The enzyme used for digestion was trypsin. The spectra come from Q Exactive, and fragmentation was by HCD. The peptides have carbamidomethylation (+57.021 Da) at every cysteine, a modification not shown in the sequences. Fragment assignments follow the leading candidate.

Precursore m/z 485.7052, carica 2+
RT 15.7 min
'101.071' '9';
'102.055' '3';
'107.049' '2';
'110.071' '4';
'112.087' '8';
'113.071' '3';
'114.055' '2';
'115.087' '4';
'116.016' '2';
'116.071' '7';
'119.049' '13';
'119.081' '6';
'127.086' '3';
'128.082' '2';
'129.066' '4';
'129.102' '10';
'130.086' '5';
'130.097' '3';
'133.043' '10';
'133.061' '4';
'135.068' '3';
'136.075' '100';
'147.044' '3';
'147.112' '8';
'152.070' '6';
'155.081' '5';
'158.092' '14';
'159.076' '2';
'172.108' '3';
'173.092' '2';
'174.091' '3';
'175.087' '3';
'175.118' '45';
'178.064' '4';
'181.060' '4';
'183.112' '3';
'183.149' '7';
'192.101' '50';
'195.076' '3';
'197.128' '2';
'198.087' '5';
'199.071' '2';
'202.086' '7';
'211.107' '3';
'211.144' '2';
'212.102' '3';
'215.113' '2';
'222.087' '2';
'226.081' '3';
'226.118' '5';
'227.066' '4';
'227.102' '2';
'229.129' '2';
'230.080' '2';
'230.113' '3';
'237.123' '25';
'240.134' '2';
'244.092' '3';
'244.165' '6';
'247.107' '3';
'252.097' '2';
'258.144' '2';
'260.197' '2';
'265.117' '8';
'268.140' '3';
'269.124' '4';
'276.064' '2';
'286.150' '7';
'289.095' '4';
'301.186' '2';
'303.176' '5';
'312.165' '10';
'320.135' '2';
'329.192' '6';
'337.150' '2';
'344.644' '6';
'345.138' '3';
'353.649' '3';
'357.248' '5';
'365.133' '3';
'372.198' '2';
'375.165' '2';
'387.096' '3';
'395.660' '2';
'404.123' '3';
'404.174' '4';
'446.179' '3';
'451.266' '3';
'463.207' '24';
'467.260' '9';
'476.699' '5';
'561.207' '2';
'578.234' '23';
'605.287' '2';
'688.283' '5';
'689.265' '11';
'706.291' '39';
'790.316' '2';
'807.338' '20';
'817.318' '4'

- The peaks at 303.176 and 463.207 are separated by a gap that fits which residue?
  The difference is 160.031, which corresponds to cysteine (C) with carbamidomethylation, residue mass 160.031.

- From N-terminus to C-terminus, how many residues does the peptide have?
  7 residues long.

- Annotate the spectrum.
  175.118,y1 +R
303.176,y2 +Q
463.207,y3 +C
578.234,y4 +D
706.291,y5 +Q
353.649,y5²⁺
807.338,y6 +T
404.174,y6²⁺
265.117,b2 +YT
158.092,y1-NH3
286.150,y2-NH3
446.179,y3-NH3
561.207,y4-NH3
688.283,y5-H2O
689.265,y5-NH3
344.644,y5-H2O²⁺
345.138,y5-NH3²⁺
790.316,y6-NH3
395.660,y6-NH3²⁺
247.107,b2-H2O
375.165,b3-H2O
237.123,a2
476.699,parent-H2O²⁺
212.102,internal TQ-H2O
230.113,internal TQ
244.092,internal QD
276.064,internal DC
289.095,internal CQ
404.123,internal QDC
101.071,imm Q
112.087,imm R-NH3
133.043,imm C(cam)
136.075,imm Y

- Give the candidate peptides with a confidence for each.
  YTQDCQR
Estimated confidence: near certain, 99%
Could also be: -

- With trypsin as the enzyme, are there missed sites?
  No site was missed.

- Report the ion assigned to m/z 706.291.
  What appears at m/z 706.291 is y5, namely the last 5 residues (QDCQR), charge 1+.